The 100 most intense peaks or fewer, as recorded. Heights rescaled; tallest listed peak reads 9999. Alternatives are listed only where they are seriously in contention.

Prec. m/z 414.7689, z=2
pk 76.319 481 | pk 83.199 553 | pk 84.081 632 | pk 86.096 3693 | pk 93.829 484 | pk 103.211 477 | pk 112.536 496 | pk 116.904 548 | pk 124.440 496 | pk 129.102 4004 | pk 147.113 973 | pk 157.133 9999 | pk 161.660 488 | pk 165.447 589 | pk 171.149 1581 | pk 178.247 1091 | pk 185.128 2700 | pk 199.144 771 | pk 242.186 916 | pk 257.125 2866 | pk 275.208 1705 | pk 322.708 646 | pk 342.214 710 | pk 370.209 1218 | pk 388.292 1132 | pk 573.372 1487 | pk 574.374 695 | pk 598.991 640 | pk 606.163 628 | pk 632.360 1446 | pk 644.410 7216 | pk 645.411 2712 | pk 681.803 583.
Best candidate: AIAGQLKK [99%]
Elemental formula: C37H69N11O10; Calculated mass: 827.5229 Da; Mass error: +0.4 ppm; Intensity explained: 78%; Precursor neutral mass: 827.523 Da; Order taken from the database: A1-I2, G4-Q5
Peak identities: immonium K-NH3 at 84.081, immonium L/I at 86.096, y1-H2O at 129.102, y1 at 147.113, a2 at 157.133, b2 at 185.128, int. LK at 242.186, int. AGQ at 257.125, y2 at 275.208, y6++ at 322.708, int. IAGQ at 370.209, y3 at 388.292, y5 at 573.372, y5 iso1 at 574.374, y6 at 644.410, y6 iso1 at 645.411

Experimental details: Source species: Prevotella intermedia ATCC 25611 = DSM 20706. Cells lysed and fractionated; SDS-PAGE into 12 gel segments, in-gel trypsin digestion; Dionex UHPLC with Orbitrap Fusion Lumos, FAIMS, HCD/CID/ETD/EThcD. Sample conditions: strain: ATCC 25611. The protein sample was treated with trypsin for digestion. Spectra from Orbitrap Fusion Lumos.